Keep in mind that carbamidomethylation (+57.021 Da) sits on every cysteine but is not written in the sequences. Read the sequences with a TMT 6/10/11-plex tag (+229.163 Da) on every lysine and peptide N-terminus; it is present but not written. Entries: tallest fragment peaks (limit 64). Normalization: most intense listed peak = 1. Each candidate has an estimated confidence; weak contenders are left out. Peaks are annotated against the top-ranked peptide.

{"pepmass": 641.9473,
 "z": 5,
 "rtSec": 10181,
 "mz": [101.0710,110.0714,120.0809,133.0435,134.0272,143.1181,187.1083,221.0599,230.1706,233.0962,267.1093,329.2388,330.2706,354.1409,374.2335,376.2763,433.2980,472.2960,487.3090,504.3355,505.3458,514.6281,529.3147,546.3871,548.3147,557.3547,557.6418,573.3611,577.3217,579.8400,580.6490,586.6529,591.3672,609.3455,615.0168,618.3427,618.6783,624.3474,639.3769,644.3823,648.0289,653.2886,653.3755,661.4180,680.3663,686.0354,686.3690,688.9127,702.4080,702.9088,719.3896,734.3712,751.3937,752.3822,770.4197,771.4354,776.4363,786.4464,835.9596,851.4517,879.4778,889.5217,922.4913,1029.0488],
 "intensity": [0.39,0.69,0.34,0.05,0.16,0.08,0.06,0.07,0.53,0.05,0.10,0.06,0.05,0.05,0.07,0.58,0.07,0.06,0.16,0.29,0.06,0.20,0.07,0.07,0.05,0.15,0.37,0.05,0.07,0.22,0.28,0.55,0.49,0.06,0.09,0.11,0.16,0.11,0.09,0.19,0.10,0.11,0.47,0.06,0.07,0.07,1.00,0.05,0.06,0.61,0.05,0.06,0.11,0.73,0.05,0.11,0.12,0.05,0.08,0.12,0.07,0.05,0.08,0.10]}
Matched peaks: y1 +K (376.28), y2 +Q (504.34), y3 +S (591.37), y4 +C (751.39), b2++ +CK (374.23), b4++ +PV (472.30), b5++ +N (529.31), b6++ +T (579.84), b7++ +F (653.38), b8++ +V (702.91), b9++ +H (771.44), b9+++ (514.63), b10++ +E (835.96), b10+++ (557.64), b11++ +S (879.48), b11+++ (586.65), b12+++ +L (624.35), b13+++ +A (648.03), b14++ +D (1029.05), b14+++ (686.37), b15+++ +V (719.39), y2-NH3 (487.31), y3-H2O (573.36), y4-NH3 (734.37), int(HE) (267.11), int(HES) (354.14), imm(Q) (101.07), imm(H) (110.07), imm(F) (120.08), imm(C(cam)) (133.04), cleaved tag (230.17)
Suggested sequence: CKPVNTFVHESLADVQAVCSQK at M+1
Assignment confidence: speculative, 20%
Also possible: CKPVNTFVHESLADVQ(deam)AVCSQK (speculative, 15%); CKPVNTFVHESLADVQAVCSQ(deam)K (speculative, 5%); none of these (tentative, 60%)
Measured neutral mass: 3204.700 Da (M+1 peak)

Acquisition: This one is from Mus musculus. Sample details: strain: C3H/10T1/2; material: cell lysate; extract: 4xS1m aptamer RNA pulldown, RNase A eluate. The peptides come from proteins digested with trypsin. Acquired on LTQ Orbitrap Elite with HCD.